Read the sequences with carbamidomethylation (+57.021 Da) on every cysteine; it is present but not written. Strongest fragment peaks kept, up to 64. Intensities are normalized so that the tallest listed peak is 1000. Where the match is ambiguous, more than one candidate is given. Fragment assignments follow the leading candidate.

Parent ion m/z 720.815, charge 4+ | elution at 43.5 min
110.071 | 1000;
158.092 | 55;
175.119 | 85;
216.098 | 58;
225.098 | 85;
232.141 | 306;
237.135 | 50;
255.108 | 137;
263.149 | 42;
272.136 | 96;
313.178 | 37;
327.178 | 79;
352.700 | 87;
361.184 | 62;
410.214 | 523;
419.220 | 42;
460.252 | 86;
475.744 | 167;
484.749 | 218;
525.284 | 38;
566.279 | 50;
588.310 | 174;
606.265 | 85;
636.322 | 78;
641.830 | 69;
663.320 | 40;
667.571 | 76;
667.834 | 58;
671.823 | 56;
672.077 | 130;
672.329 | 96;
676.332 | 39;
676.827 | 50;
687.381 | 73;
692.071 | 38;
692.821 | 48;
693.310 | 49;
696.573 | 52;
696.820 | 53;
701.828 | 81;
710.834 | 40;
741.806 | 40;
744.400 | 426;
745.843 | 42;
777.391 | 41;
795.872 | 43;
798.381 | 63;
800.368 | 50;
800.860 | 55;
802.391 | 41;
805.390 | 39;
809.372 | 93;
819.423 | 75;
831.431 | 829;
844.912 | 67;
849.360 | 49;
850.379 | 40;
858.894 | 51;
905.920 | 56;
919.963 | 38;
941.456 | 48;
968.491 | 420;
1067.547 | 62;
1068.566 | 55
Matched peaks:
110.071  imm(H)
158.092  y1-NH3
175.119  y1
216.098  internal QS
225.098  internal HS
232.141  y2
237.135  internal VH
255.108  b2-NH3
263.149  b4^2
272.136  b2
327.178  b5^2
361.184  y3
410.214  b7-H3PO4^2
460.252  y4
475.744  y9-H2O^2
484.749  y9^2
525.284  b4
588.310  y5
606.265  b10-H3PO4^2
636.322  b5-NH3
641.830  y12^2
687.381  y6
744.400  y7
819.423  b7-H3PO4
831.431  y8
968.491  y9
Assignment: DRPRQPS(ph)PS(ph)QSSDSQVHSGVQVEGR
Conf.: 30%
Close rivals: DRPRQPS(ph)PSQSS(ph)DSQVHSGVQVEGR (25%); DRPRQPS(ph)PSQS(ph)SDSQVHSGVQVEGR (25%); DRPRQPS(ph)PSQSSDS(ph)QVHSGVQVEGR (10%); another sequence or form (10%)
Too few site-determining ions to place the modification firmly.
Precursor neutral mass: 2879.231 Da

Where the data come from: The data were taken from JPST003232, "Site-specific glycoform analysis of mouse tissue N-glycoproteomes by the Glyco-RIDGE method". The sample was obtained from Mus musculus. Conditions of this sample: material: stomach. The protease here was trypsin. These spectra were measured on LTQ Orbitrap Velos.